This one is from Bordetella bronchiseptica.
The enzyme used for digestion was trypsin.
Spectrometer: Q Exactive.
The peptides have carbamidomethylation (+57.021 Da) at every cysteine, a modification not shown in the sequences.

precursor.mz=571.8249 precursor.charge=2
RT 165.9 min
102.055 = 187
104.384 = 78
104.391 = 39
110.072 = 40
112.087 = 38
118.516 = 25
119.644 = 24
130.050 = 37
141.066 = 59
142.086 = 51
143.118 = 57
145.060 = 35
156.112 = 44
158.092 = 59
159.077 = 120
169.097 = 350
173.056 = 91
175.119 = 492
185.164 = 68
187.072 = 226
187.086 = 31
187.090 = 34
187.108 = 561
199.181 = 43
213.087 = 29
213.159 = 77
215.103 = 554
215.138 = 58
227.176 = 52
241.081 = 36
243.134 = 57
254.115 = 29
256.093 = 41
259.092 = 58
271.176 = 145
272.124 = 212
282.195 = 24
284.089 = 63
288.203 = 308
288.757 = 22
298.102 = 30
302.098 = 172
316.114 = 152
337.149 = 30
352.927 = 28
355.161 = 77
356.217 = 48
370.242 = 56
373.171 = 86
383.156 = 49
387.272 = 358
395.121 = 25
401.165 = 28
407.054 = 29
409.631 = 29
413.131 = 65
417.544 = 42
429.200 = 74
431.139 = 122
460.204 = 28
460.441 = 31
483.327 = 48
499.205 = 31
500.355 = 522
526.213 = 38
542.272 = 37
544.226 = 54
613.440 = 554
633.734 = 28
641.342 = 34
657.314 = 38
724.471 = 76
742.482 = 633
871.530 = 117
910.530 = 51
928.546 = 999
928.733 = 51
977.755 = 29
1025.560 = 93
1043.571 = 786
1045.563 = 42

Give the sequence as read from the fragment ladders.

The precursor, m/z 571.8249 with charge state 2+, has neutral mass 1141.635 Da.

Reading from the C-terminal end, the y series starts at water plus a proton (19.018):
y1 175.119: +156.101 = R
y2 288.203: +113.084 = L/I
y3 387.272: +99.069 = V
y4 500.355: +113.083 = L/I
y5 613.440: +113.085 = L/I
y6 742.482: +129.042 = E
y7 871.530: +129.048 = E
y8 928.546: +57.016 = G
y9 1043.571: +115.025 = D
Remaining mass between the last y ion and MH+: 99.07 = V

Stepping through the b ions from the N-terminus, beginning from a proton (1.007):
b2 215.103: +214.096 = possibly D + V (order not shown)
b3 272.124: +57.021 = G
b4 401.165: +129.041 = E

VDGEELLVIR is the matched peptide, and its calculated mass is 1141.634 Da. The mass differences alone cannot distinguish L from I.

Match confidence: 0.99
Peak labels:
- y1, 175.119
- y2, 288.203
- y3, 387.272
- y4, 500.355
- y5, 613.440
- y6, 742.482
- y7, 871.530
- y8, 928.546
- y9, 1043.571
- b2, 215.103
- b3, 272.124
- b4, 401.165
- y1-17, 158.092
- y2-17, 271.176
- y3-17, 370.242
- y4-17, 483.327
- y6-18, 724.471
- y8-18, 910.530
- y9-18, 1025.560
- b3-18, 254.115
- b4-18, 383.156
- a2, 187.108
- a4, 373.171
- int. DG-28, 145.060
- int. GE-28, 159.077
- int. DG, 173.056
- int. LV-28, 185.164
- int. GE, 187.072
- int. LL-28, 199.181
- int. LV, 213.159
- int. EL-28, 215.138
- int. LL, 227.176
- int. EE-18, 241.081
- int. EL, 243.134
- int. EE, 259.092
- int. DGE-18, 284.089
- int. GEE-18, 298.102
- int. DGE, 302.098
- int. GEE, 316.114
- int. ELL, 356.217
- int. GEEL, 429.200
- int. DGEE, 431.139
- imm(E), 102.055
- imm(R-17), 112.087